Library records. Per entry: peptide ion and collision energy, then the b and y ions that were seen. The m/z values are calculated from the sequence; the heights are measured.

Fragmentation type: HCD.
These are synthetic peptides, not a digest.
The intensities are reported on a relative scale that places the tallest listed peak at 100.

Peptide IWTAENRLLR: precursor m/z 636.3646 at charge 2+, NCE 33
175.119	100	y1
288.203	6	y2
300.171	44	b2
336.219	49	y5 2+
401.218	8	b3
401.287	11	y3
436.259	8	y7 2+
486.783	18	y8 2+
579.823	43	y9 2+
601.298	3	b5
671.431	9	y5
800.474	2	y6
871.511	8	y7
972.559	25	y8
984.526	10	b8
1097.610	33	b9

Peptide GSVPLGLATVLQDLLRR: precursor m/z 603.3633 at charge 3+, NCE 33
175.119	5	y1
557.388	4	y4
592.859	11	y10 2+
649.401	5	y11 2+
677.912	64	y12 2+
734.454	33	y13 2+
782.980	100	y14 2+
832.515	2	y15 2+

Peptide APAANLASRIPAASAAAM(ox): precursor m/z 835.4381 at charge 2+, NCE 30
166.053	51	y1
169.097	6	b2
237.090	53	y2
240.134	19	b3
308.127	17	y3
379.165	8	y4
426.738	5	b9 2+
466.197	6	y5
483.280	3	b10 2+
531.806	4	b11 2+
537.234	4	y6
567.325	4	b12 2+
602.844	7	b13 2+
623.335	2	y13 2+
646.359	4	b14 2+
681.878	3	b15 2+
705.324	47	y8
717.397	3	b16 2+
818.408	3	y9
852.469	16	b9
965.553	100	b10
1133.643	10	b12
1204.680	13	b13
1291.712	6	b14
1362.749	16	b15
1433.786	20	b16
1504.823	4	b17

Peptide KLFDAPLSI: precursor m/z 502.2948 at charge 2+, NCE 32
132.102	69	y1
219.134	100	y2
242.186	4	b2
288.163	2	b5 2+
336.689	9	b6 2+
389.255	8	b3
429.271	10	y4
436.747	2	b8 2+
504.282	13	b4
575.319	86	b5
672.372	10	b6
785.456	54	b7
872.488	21	b8

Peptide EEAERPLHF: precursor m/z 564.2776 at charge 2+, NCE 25
166.086	6	y1
259.092	11	b2
303.145	27	y2
330.130	2	b3
335.195	1	y5 2+
416.229	1	y3
435.235	15	y7 2+
459.172	1	b4
481.738	100	b8 2+
499.756	13	y8 2+
513.282	11	y4
615.273	11	b5
669.383	9	y5
798.426	9	y6
825.410	40	b7
869.463	25	y7
962.469	6	b8

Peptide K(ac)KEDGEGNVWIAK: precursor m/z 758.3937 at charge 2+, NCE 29
147.113	23	y1
218.150	67	y2
299.208	65	b2
331.234	36	y3
428.250	29	b3
450.707	9	b8 2+
500.241	18	b9 2+
517.313	44	y4
543.277	21	b4
593.280	34	b10 2+
616.382	3	y5
649.822	14	b11 2+
673.341	52	y12 2+
685.341	3	b12 2+
729.341	11	b6
787.446	22	y7
900.406	15	b8
916.489	6	y8
973.510	39	y9
999.474	59	b9
1088.537	42	y10
1185.553	37	b10
1217.580	100	y11
1298.638	23	b11
1345.675	9	y12
1369.675	6	b12

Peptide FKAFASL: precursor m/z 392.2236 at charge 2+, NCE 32
132.102	100	y1
219.134	55	y2
276.171	17	b2
347.208	15	b3
494.276	6	b4
565.313	10	b5
636.372	10	y6
652.345	7	b6

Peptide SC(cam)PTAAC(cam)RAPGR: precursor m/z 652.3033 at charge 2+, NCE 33
175.119	28	y1
248.070	56	b2
329.193	31	y3
400.230	29	y4
429.722	10	y8 2+
528.772	100	y10 2+
608.787	15	y11 2+
858.436	6	y8
904.376	15	b8
975.414	19	b9
1056.537	21	y10
1129.488	16	b11

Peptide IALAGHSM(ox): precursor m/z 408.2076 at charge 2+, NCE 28
166.053	10	y1
185.128	100	b2
253.085	5	y2
298.213	10	b3
316.147	8	y6 2+
390.144	6	y3
447.166	19	y4
518.203	36	y5
563.330	2	b6
631.287	46	y6
702.324	15	y7

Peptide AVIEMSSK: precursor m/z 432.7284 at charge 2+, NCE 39
147.113	57	y1
171.113	49	b2
234.145	81	y2
321.177	100	y3
452.217	79	y4
581.260	56	y5
694.344	41	y6

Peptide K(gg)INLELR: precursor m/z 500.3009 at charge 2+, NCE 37
175.119	14	y1
288.203	26	y2
356.229	3	b2
417.246	10	y3
470.272	3	b3
530.330	14	y4
644.373	100	y5
757.457	37	y6

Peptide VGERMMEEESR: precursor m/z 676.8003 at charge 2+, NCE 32
157.097	3	b2
175.119	23	y1
262.151	100	y2
286.140	2	b3
391.194	18	y3
417.186	2	b7 2+
442.241	12	b4
481.707	2	b8 2+
520.236	20	y4
534.234	23	y8 2+
546.228	1	b9 2+
573.281	2	b5
589.744	2	b10 2+
598.755	4	y9 2+
627.266	4	y10 2+
649.279	13	y5
704.322	7	b6
780.319	20	y6
833.364	23	b7
911.360	28	y7
962.407	26	b8
1091.450	65	b9
1178.482	10	b10
1196.503	11	y9

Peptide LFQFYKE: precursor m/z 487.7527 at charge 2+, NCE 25
148.060	13	y1
261.160	38	b2
276.155	24	y2
357.676	8	y5 2+
389.218	13	b3
431.211	10	y6 2+
439.219	23	y3
536.287	5	b4
586.287	42	y4
699.350	4	b5
714.346	100	y5
861.414	51	y6